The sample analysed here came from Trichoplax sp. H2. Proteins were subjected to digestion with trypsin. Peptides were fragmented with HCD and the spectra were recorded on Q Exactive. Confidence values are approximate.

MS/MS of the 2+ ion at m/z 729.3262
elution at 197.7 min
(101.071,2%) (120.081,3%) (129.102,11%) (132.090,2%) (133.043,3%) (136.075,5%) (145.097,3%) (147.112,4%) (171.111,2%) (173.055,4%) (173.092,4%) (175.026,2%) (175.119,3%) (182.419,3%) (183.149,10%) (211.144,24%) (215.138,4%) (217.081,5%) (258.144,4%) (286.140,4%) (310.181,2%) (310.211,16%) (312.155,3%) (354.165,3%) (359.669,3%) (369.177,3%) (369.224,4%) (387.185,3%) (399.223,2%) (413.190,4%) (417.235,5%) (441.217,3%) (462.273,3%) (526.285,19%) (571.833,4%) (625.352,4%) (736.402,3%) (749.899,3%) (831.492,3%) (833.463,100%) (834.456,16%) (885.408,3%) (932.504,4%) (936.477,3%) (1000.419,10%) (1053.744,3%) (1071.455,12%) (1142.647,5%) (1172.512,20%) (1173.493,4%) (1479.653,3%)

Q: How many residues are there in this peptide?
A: It has 13 residues.

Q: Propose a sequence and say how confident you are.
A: N[+0.9840]GITADSVEEMYK - 95%

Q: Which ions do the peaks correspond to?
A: y(1)-H2O 129.10, imm. Y 136.08, y(1) 147.11, b(2) 173.06, a(3) 258.14, b(3) 286.14, y(2) 310.18, b(4)-H2O 369.18, b(4) 387.19, y(3) 441.22, y(7) 885.41, y(8) 1000.42, y(9) 1071.46, y(10) 1172.51